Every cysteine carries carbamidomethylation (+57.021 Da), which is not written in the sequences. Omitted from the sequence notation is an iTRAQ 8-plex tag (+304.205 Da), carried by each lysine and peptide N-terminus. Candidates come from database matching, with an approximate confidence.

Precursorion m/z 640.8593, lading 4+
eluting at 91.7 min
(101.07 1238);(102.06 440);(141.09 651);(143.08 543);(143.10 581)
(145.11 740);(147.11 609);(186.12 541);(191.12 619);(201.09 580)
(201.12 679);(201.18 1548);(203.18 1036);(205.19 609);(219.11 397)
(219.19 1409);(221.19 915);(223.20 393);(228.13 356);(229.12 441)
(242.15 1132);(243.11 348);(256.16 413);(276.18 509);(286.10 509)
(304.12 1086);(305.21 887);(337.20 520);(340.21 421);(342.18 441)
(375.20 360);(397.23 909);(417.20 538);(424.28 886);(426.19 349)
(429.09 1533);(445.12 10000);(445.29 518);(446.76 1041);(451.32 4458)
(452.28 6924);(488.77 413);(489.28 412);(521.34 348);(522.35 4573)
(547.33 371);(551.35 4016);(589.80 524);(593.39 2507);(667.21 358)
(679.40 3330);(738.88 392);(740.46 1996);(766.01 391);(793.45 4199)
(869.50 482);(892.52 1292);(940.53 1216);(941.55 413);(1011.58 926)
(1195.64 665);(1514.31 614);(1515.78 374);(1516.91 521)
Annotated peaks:
- 451.32: y1+
- 522.35: y2+
- 593.39: y3+
- 740.46: y4+
- 869.50: y5+
- 940.53: y6+
- 1011.58: y7+
- 452.28: b1+
- 551.35: b2+
- 679.40: b3+
- 793.45: b4+
- 892.52: b5+
- 424.28: a1+
- 143.08: int AA
- 191.12: int FA-CO
- 201.09: int AE
- 201.12: int VT
- 219.11: int FA
- 228.13: int VQ
- 229.12: int DL
- 242.15: int LQ
- 243.11: int QN
- 256.16: int LAA
- 286.10: int TSD-H2O
- 304.12: int TSD
- 342.18: int VQN
- 101.07: Q immonium
- 102.06: E immonium
- 305.21: intact tag
- 941.55: y6+ isotope
Assignment: FVQNVTSDLQLAAEFAAK - 99%
Mods: only the fixed ones | Elemental formula: C102[13C]14H186N28[15N]2O34 | Cleavages seen: 12 of 17 | Precursor neutral mass: 2559.408 Da

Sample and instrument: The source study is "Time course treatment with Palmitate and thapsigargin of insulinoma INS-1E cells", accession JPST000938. The material is from Rattus rattus. Recorded for this sample: material: INS-1E insulinoma cells; strain: INS-1E. Cleaved with trypsin. How were the spectra acquired? On LTQ Orbitrap Velos, using HCD.